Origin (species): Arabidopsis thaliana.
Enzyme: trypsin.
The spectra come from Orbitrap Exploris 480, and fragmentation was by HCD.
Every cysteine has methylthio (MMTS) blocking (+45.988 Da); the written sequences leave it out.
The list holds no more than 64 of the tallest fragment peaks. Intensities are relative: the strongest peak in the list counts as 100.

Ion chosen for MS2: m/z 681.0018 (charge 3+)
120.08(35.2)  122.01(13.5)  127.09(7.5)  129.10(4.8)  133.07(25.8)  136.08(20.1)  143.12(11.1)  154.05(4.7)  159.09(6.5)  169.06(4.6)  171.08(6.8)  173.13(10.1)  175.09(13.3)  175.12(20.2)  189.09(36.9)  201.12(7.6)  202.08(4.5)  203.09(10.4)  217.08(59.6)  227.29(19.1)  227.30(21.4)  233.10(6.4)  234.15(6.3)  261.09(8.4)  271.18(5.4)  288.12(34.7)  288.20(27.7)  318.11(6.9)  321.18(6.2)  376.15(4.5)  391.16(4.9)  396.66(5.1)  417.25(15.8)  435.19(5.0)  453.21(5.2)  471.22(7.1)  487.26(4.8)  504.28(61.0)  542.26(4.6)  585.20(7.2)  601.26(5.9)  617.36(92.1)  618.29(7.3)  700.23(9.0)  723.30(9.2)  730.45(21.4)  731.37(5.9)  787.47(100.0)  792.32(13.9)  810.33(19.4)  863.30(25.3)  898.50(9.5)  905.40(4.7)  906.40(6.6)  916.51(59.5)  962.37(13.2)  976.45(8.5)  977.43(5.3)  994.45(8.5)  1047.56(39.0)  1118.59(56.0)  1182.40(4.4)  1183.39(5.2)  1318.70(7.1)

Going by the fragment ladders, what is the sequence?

The precursor appears at m/z 681.0018 with charge 3+; its neutral mass is 2039.984 Da.

y series, C-terminal residue first, counted from water plus a proton (19.018):
y1 175.12: +156.10 = R
y2 288.20: +113.08 = L/I
y3 417.25: +129.05 = E
y4 504.28: +87.03 = S
y5 617.36: +113.08 = L/I
y6 730.45: +113.09 = L/I
y7 787.47: +57.02 = G
y8 916.51: +129.04 = E
y9 1047.56: +131.05 = M
y10 1118.59: +71.03 = A
y12 1318.70: +200.11 = possibly L/I + S, or T + V (order not shown)
Final y -> MH+: 722.29 = a gap, left open

b ions: N-terminus first, starting mass one proton (1.007):
b2 217.08: +216.07 = possibly D + T, or E + S (order not shown)
b3 288.12: +71.04 = A
b4 435.19: +147.07 = F
b ion 723.30: +288.11 = a gap, left open
b ion 810.33: +87.03 = S
b ion 994.45: +184.12 = possibly A + L/I (order not shown)

The complement of y 1118.59 lies 113.08 from b 810.33: L/I

Combined: [gap 216.07]AF[gap 288.11]SLAMEGLLSELR. These steps give only the mass of each gap. Read L as L or I.

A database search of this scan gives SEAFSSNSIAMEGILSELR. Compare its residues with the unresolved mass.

216.07 Da is SE, whose residues add up to 216.075.
288.11 Da is SSN, whose residues add up to 288.107.
The peptide's calculated mass is 2039.983 Da.

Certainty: 99%
Fragment matches: F immonium (120.08), internal-SI-CO (173.13), internal-AM-CO (175.09), y1 (175.12), a2 (189.09), internal-SI (201.12), internal-SN (202.08), internal-AM (203.09), b2 (217.08), internal-ME-CO (233.10), internal-ME (261.09), y2-NH3 (271.18), b3 (288.12), y2 (288.20), internal-MEG (318.11), y3 (417.25), b4 (435.19), y4-NH3 (487.26), y4 (504.28), y5 (617.36), b7 (723.30), y6 (730.45), y7 (787.47), b8-H2O (792.32), b8 (810.33), y8-H2O (898.50), b9-H2O (905.40), y8 (916.51), b10-H2O (976.45), b10-NH3 (977.43), b10 (994.45), y9 (1047.56), y10 (1118.59), y12 (1318.70)